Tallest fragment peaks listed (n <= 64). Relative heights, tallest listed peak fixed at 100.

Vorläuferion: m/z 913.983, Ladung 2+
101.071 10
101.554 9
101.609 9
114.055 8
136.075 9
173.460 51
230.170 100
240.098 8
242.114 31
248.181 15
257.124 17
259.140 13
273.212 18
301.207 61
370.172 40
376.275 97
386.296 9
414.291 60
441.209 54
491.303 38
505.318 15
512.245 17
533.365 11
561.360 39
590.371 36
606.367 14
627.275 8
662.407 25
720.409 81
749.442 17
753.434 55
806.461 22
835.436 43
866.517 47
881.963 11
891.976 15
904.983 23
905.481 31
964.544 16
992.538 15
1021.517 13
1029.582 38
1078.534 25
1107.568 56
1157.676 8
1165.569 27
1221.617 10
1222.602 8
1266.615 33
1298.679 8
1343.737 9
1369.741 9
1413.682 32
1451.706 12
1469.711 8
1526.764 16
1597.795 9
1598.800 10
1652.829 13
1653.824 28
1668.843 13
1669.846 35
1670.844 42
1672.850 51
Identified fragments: {"y1": 376.275, "y2": 505.318, "y3": 606.367, "y4": 720.409, "y5": 835.436, "y6": 1021.517, "y7": 1078.534, "y8": 1165.569, "y9": 1266.615, "y10": 1413.682, "y11": 1526.764, "b1": 301.207, "b2": 414.291, "b3": 561.360, "b4": 662.407, "b5": 749.442, "b6": 806.461, "b7": 992.538, "b8": 1107.568, "b9": 1221.617, "b11": 1451.706, "a1": 273.212, "a2": 386.296, "a3": 533.365, "a7": 964.544, "p-H2O++": 904.983, "p-NH3++": 905.481, "whole tag": 230.170}
Possible peptides:
1. [TMT6plex]-ALFTSGWN[Deamidated]NTEK[TMT6plex] | 90%
Modifications: a TMT 6/10/11-plex tag on the N-terminus, deamidation on N8 and a TMT 6/10/11-plex tag on K12
Molecular formula: C77[13C]8H129N17[15N]2O25
Theoretical neutral mass: 1825.9616 Da
Share of listed intensity explained: 54%
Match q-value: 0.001
Protein: Kelch-like protein 10 (KLHL10, Q6JEL2)
Precursor neutral mass: 1825.951 Da

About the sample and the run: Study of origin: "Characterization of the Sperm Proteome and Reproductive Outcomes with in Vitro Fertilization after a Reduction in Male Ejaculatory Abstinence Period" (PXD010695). The sample was taken from Homo sapiens. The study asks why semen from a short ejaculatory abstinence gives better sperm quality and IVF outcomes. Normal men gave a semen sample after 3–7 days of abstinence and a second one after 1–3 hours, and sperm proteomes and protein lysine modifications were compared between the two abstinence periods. Recorded for this sample: material: sperm from semen; clinical group: normal. Digestion protease: trypsin. Setup: Orbitrap Fusion, HCD.